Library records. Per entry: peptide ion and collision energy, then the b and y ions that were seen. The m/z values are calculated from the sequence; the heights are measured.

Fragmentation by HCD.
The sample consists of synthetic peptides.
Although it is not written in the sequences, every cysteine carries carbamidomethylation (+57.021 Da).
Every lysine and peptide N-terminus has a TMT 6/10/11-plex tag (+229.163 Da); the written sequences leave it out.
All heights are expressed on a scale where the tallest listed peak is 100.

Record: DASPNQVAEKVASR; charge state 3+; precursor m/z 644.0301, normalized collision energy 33
m/z 175.119 | h 54 | ion y1
m/z 262.151 | h 14 | ion y2
m/z 333.188 | h 16 | ion y3
m/z 345.197 | h 52 | ion b1
m/z 395.261 | h 63 | ion y5^2
m/z 416.234 | h 29 | ion b2
m/z 432.257 | h 14 | ion y4
m/z 459.782 | h 7 | ion y6^2
m/z 495.301 | h 23 | ion y7^2
m/z 503.266 | h 100 | ion b3
m/z 544.835 | h 16 | ion y8^2
m/z 608.864 | h 18 | ion y9^2
m/z 665.886 | h 4 | ion y10^2
m/z 714.412 | h 56 | ion y11^2
m/z 749.917 | h 28 | ion b10^2
m/z 757.928 | h 24 | ion y12^2
m/z 789.514 | h 8 | ion y5
m/z 793.447 | h 51 | ion y13^2
m/z 799.451 | h 21 | ion b11^2
m/z 834.970 | h 15 | ion b12^2
m/z 842.421 | h 35 | ion b6
m/z 878.486 | h 37 | ion b13^2
m/z 918.557 | h 10 | ion y6
m/z 941.489 | h 7 | ion b7
m/z 989.594 | h 26 | ion y7
m/z 1012.526 | h 4 | ion b8
m/z 1141.569 | h 6 | ion b9

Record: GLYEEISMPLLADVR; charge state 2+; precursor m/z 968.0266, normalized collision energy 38
m/z 175.119 | h 17 | ion y1
m/z 274.187 | h 100 | ion y2
m/z 287.192 | h 14 | ion b1
m/z 389.214 | h 2 | ion y3
m/z 400.276 | h 15 | ion b2
m/z 460.251 | h 2 | ion y4
m/z 563.339 | h 9 | ion b3
m/z 573.336 | h 2 | ion y5
m/z 692.382 | h 13 | ion b4
m/z 783.472 | h 8 | ion y7
m/z 821.424 | h 20 | ion b5
m/z 914.513 | h 4 | ion y8
m/z 934.508 | h 11 | ion b6
m/z 1001.545 | h 7 | ion y9
m/z 1021.540 | h 13 | ion b7
m/z 1114.629 | h 5 | ion y10
m/z 1152.581 | h 7 | ion b8
m/z 1243.672 | h 3 | ion y11
m/z 1362.718 | h 2 | ion b10
m/z 1372.714 | h 3 | ion y12
m/z 1535.777 | h 3 | ion y13
m/z 1661.866 | h 2 | ion b13

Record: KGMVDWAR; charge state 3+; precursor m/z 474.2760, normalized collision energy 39
m/z 175.119 | h 43 | ion y1
m/z 246.156 | h 2 | ion y2
m/z 294.218 | h 3 | ion b1^2
m/z 322.728 | h 4 | ion b2^2
m/z 388.249 | h 13 | ion b3^2
m/z 432.235 | h 47 | ion y3
m/z 437.783 | h 7 | ion b4^2
m/z 495.296 | h 100 | ion b5^2
m/z 547.262 | h 4 | ion y4
m/z 588.336 | h 9 | ion b6^2
m/z 623.855 | h 7 | ion b7^2
m/z 646.331 | h 4 | ion y5
m/z 834.393 | h 5 | ion y7
m/z 989.585 | h 2 | ion b5

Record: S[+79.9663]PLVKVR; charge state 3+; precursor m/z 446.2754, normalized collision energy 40
m/z 175.119 | h 77 | ion y1
m/z 274.187 | h 7 | ion y2
m/z 316.226 | h 12 | ion y3^2
m/z 365.760 | h 18 | ion y4^2
m/z 397.169 | h 33 | ion b1
m/z 422.303 | h 9 | ion y5^2
m/z 470.829 | h 100 | ion y6^2
m/z 607.305 | h 9 | ion b3
m/z 631.445 | h 5 | ion y3
m/z 706.374 | h 3 | ion b4
m/z 730.514 | h 5 | ion y4
m/z 843.598 | h 3 | ion y5

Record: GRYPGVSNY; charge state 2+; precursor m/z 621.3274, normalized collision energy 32
m/z 182.081 | h 14 | ion y1
m/z 296.124 | h 14 | ion y2
m/z 380.719 | h 17 | ion b5^2
m/z 383.156 | h 9 | ion y3
m/z 430.253 | h 15 | ion b6^2
m/z 443.293 | h 27 | ion b2
m/z 473.769 | h 29 | ion b7^2
m/z 530.790 | h 100 | ion b8^2
m/z 606.356 | h 20 | ion b3
m/z 636.299 | h 37 | ion y6
m/z 760.430 | h 10 | ion b5
m/z 799.362 | h 10 | ion y7
m/z 859.499 | h 19 | ion b6
m/z 946.531 | h 17 | ion b7
m/z 1060.574 | h 8 | ion b8